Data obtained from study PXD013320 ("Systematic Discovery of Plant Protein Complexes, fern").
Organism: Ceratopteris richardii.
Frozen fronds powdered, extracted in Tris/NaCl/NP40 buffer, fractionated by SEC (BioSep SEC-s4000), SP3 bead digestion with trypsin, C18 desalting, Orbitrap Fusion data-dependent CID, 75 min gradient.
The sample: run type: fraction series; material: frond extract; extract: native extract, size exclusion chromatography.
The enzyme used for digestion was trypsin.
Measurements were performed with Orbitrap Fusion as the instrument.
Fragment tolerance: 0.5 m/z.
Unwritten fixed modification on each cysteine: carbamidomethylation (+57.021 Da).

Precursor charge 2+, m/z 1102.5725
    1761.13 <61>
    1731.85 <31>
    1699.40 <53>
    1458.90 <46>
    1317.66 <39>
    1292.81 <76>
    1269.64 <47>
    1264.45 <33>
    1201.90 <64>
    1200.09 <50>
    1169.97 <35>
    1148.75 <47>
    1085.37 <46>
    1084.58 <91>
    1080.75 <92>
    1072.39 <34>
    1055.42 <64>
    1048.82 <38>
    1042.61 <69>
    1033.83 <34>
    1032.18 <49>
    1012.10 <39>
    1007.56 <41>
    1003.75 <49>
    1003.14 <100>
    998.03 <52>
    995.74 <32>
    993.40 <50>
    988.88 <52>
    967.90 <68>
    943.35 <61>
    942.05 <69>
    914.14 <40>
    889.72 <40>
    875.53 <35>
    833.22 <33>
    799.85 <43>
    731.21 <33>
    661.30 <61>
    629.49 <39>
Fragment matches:
* 629.49 = y6
* 943.35 = y10
* 1269.64 = y13
* 1148.75 = b10
* 1761.13 = b17
Candidate: LVEEIYMGNVLSGGLGQAPTR
Conf.: fairly high, 90%
Cleavages seen: 5 of 20; Source protein: acetyl-CoA C-acetyltransferase (KP509_09G040700, A0A8T2TZR1); Protein positions: 97-117